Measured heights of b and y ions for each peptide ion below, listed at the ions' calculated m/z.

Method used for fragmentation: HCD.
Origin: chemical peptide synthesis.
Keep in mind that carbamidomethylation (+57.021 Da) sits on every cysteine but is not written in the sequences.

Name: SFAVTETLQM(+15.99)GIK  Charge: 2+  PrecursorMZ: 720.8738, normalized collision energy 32
147.113 <7> = y1 | 235.108 <88> = b2 | 260.197 <1> = y2 | 306.145 <100> = b3 |
317.218 <7> = y3 | 405.213 <7> = b4 | 464.254 <11> = y4 | 506.261 <3> = b5 |
518.771 <2> = y9²⁺ | 592.312 <11> = y5 | 705.396 <11> = y6 | 806.444 <24> = y7 |
935.487 <19> = y8 | 1036.534 <57> = y9 | 1135.603 <14> = y10 | 1206.640 <9> = y11

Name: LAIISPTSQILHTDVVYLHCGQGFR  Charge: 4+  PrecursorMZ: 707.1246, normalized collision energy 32
175.119 <25> = y1 | 185.128 <100> = b2 | 298.213 <78> = b3 | 322.187 <22> = y2 |
379.209 <6> = y3 | 411.297 <8> = b4 | 431.193 <31> = y7²⁺ | 487.735 <8> = y8²⁺ |
498.329 <6> = b5 | 564.289 <24> = y5 | 569.267 <20> = y9²⁺ | 618.801 <10> = y10²⁺ |
668.335 <16> = y11²⁺ | 701.393 <6> = b19³⁺ | 710.690 <16> = y18³⁺ | 724.320 <55> = y6 |
744.372 <18> = y19³⁺ | 776.372 <25> = y13²⁺ | 776.723 <92> = y20³⁺ | 795.448 <16> = b15²⁺ |
805.734 <90> = y21³⁺ | 843.429 <14> = y22³⁺ | 844.902 <37> = y14²⁺ | 861.378 <71> = y7 |
901.444 <57> = y15²⁺ | 957.986 <18> = y16²⁺ | 974.463 <31> = y8 | 1065.531 <22> = y18²⁺ |
1116.055 <18> = y19²⁺ | 1137.526 <39> = y9 | 1164.581 <27> = y20²⁺ | 1208.097 <18> = y21²⁺ |
1236.594 <16> = y10 | 1335.663 <8> = y11 | 1551.737 <8> = y13

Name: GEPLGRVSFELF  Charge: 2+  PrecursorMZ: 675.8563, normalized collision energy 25
166.086 <19> = y1 | 187.071 <11> = b2 | 279.170 <24> = y2 | 284.124 <4> = b3 |
397.208 <2> = b4 | 408.213 <2> = y3 | 472.253 <1> = b9²⁺ | 536.775 <19> = b10²⁺ |
555.281 <1> = y4 | 582.824 <100> = y10²⁺ | 593.317 <26> = b11²⁺ | 610.331 <3> = b6 |
709.399 <3> = b7 | 796.431 <4> = b8 | 943.500 <5> = b9 | 954.504 <8> = y8 |
1067.588 <2> = y9 | 1072.542 <24> = b10 | 1164.641 <11> = y10 | 1185.626 <8> = b11

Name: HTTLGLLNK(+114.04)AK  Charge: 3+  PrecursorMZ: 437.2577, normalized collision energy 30
147.113 <15> = y1 | 218.150 <22> = y2 | 239.114 <15> = b2 | 340.162 <8> = b3 |
344.211 <9> = y5²⁺ | 453.246 <7> = b4 | 460.288 <26> = y3 | 510.267 <82> = b5 |
574.331 <100> = y4 | 623.351 <70> = b6 | 687.415 <39> = y5 | 736.435 <3> = b7

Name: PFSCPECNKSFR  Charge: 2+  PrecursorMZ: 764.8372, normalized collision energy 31
175.119 <7> = y1 | 245.128 <27> = b2 | 322.187 <3> = y2 | 332.160 <20> = b3 |
409.219 <8> = y3 | 492.191 <13> = b4 | 519.245 <24> = y8²⁺ | 537.314 <3> = y4 |
599.261 <15> = y9²⁺ | 642.777 <26> = y10²⁺ | 651.357 <4> = y5 | 716.311 <23> = y11²⁺ |
811.388 <12> = y6 | 940.431 <6> = y7 | 1037.483 <100> = y8 | 1197.514 <20> = y9 |
1284.546 <44> = y10 | 1431.614 <8> = y11

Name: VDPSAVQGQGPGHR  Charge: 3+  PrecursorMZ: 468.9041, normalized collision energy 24
175.119 <3> = y1 | 215.103 <22> = b2 | 233.630 <4> = y4²⁺ | 262.140 <5> = y5²⁺ |
354.680 <3> = y7²⁺ | 418.710 <3> = y8²⁺ | 466.252 <6> = y4 | 468.244 <5> = y9²⁺ |
470.225 <1> = b5 | 503.762 <9> = y10²⁺ | 523.274 <12> = y5 | 547.279 <15> = y11²⁺ |
595.805 <100> = y12²⁺ | 651.332 <1> = y6 | 653.318 <10> = y13²⁺ | 708.354 <8> = y7 |
836.412 <5> = y8 | 935.481 <1> = y9

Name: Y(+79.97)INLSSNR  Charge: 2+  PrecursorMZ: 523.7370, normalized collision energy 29
175.119 <14> = y1 | 289.162 <6> = y2 | 357.121 <25> = b2 | 376.194 <19> = y3 |
463.226 <60> = y4 | 471.164 <10> = b3 | 576.310 <38> = y5 | 584.248 <10> = b4 |
690.353 <100> = y6

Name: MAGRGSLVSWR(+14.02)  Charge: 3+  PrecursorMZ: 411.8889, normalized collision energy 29
189.135 <9> = y1 | 203.085 <2> = b2 | 231.627 <1> = y3²⁺ | 375.214 <7> = y2 |
462.246 <32> = y3 | 516.291 <30> = y9²⁺ | 551.809 <100> = y10²⁺ | 560.261 <5> = b6 |
561.314 <12> = y4 | 673.345 <16> = b7 | 818.452 <4> = y7

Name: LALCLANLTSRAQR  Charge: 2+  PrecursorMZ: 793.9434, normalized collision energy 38
175.119 <88> = y1 | 185.128 <100> = b2 | 298.213 <41> = b3 | 303.178 <10> = y2 |
374.215 <27> = y3 | 416.243 <5> = y7²⁺ | 458.243 <45> = b4 | 473.265 <7> = y8²⁺ |
508.783 <9> = y9²⁺ | 530.316 <5> = y4 | 565.325 <13> = y10²⁺ | 571.327 <8> = b5 |
617.348 <4> = y5 | 642.364 <5> = b6 | 645.341 <28> = y11²⁺ | 701.883 <41> = y12²⁺ |
706.888 <2> = b13²⁺ | 718.395 <11> = y6 | 737.401 <23> = y13²⁺ | 756.407 <6> = b7 |
831.480 <9> = y7 | 869.491 <5> = b8 | 945.522 <11> = y8 | 1016.560 <18> = y9 |
1129.644 <9> = y10 | 1213.672 <8> = b11 | 1284.709 <4> = b12 | 1289.674 <11> = y11 |
1402.758 <2> = y12 | 1412.768 <16> = b13

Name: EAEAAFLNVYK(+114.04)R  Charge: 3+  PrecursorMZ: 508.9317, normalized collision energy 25
175.119 <11> = y1 | 201.087 <21> = b2 | 290.664 <8> = y3²⁺ | 330.130 <3> = b3 |
340.198 <9> = y4²⁺ | 397.219 <14> = y5²⁺ | 417.257 <19> = y2 | 453.761 <37> = y6²⁺ |
472.204 <8> = b5 | 527.296 <56> = y7²⁺ | 562.814 <43> = y8²⁺ | 580.320 <100> = y3 |
598.333 <33> = y9²⁺ | 619.272 <17> = b6 | 662.854 <12> = y10²⁺ | 679.389 <35> = y4 |
698.373 <3> = y11²⁺ | 732.356 <5> = b7 | 793.432 <60> = y5 | 846.399 <6> = b8 |
906.516 <16> = y6 | 1053.584 <3> = y7

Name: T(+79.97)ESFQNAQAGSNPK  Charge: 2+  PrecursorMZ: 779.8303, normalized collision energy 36
147.113 <13> = y1 | 244.166 <100> = y2 | 311.064 <4> = b2 | 358.208 <21> = y3 |
445.241 <13> = y4 | 502.262 <51> = y5 | 573.299 <62> = y6 | 701.358 <38> = y7 |
772.395 <53> = y8 | 886.438 <69> = y9 | 1014.496 <29> = y10 | 1161.565 <23> = y11 |
1248.597 <9> = y12

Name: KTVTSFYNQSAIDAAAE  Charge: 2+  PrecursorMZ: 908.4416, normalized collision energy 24
148.060 <35> = y1 | 219.098 <52> = y2 | 290.135 <27> = y3 | 329.218 <12> = b3 |
430.266 <10> = b4 | 476.199 <22> = y5 | 517.298 <18> = b5 | 589.283 <11> = y6 |
614.304 <25> = b11²⁺ | 664.366 <58> = b6 | 670.846 <23> = b12²⁺ | 728.359 <100> = b13²⁺ |
763.878 <89> = b14²⁺ | 799.396 <88> = b15²⁺ | 827.430 <29> = b7 | 834.915 <44> = b16²⁺ |
941.473 <11> = b8 | 1069.531 <19> = b9 | 1156.563 <14> = b10 | 1227.600 <30> = b11 |
1340.684 <31> = b12